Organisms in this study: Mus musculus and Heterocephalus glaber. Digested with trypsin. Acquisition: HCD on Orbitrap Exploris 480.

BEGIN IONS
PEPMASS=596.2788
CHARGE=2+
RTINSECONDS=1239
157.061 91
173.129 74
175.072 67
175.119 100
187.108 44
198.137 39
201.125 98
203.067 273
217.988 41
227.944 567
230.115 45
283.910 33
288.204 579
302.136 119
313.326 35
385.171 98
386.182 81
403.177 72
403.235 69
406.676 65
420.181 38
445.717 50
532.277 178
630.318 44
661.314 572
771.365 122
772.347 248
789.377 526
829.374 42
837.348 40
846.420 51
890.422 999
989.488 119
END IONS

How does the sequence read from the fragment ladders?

The precursor m/z of 596.2788 at charge 2+ translates to a neutral mass of 1190.543 Da.

y-ion series, C-terminus onward, starting at 19.018 (water plus a proton):
y1 175.119: +156.101 = R
y2 288.204: +113.085 = L/I
y3 403.235: +115.031 = D
y4 532.277: +129.042 = E
y5 661.314: +129.037 = E
y6 789.377: +128.063 = Q
y7 890.422: +101.045 = T
y8 989.488: +99.066 = V
Step from the final y ion to the whole peptide (MH+): 202.06 = a gap consistent with A + M, or D + S

The b-ion series, read from the N-terminus, with a start of 1.007 (one proton):
b2 203.067: +202.060 = a gap consistent with A + M, or D + S
b3 302.136: +99.069 = V
b4 403.177: +101.041 = T

Partial sequence: [gap 202.060]VTQEEDLR. Read L as L or I.

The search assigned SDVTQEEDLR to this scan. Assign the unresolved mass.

202.060: SD, 202.059 by calculation
Total: 1190.542 Da calculated, 1190.543 Da from the precursor.

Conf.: almost certain
Peak assignments: 890.422: y7, 288.204: y2, 661.314: y5, 789.377: y6, 203.067: b2, 772.347: y6-NH3, 532.277: y4, 771.365: y6-H2O, 989.488: y8, 302.136: b3, 175.119: y1, 201.125: internal-VT, 385.171: b4-H2O, 386.182: y6-H2O²⁺, 173.129: internal-VT-CO, 403.177: b4, 403.235: y3, 175.072: a2, 445.717: y7²⁺, 230.115: internal-TQ